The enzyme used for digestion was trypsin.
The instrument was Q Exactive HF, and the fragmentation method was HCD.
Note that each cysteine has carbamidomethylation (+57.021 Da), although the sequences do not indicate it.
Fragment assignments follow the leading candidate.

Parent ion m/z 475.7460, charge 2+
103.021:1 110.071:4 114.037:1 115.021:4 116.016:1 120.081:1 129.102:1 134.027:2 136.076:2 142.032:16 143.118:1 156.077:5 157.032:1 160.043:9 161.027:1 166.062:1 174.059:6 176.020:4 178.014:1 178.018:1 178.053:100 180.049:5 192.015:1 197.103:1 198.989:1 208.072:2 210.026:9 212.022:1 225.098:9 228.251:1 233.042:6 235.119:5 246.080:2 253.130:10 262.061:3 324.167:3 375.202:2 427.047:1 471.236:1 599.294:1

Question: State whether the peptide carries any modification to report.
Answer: None to report.

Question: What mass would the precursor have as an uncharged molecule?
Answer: Applying (m/z − 1.00728) × 2 yields 949.477 Da.

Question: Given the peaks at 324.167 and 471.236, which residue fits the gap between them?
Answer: Measured gap 147.069 versus residue mass 147.068: a match to phenylalanine (F).

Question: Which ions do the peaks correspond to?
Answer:
ion	m/z
y1 +H	156.077
y2 +P	253.130
b2 +SH	225.098
b3 +V	324.167
b4 +F	471.236
b5 +Q	599.294
y2-H2O	235.119
a2	197.103
imm(H)	110.071
imm(F)	120.081

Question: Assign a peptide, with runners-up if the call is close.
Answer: SHVFQVPH, 0.99

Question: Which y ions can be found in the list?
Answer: y1 and y2.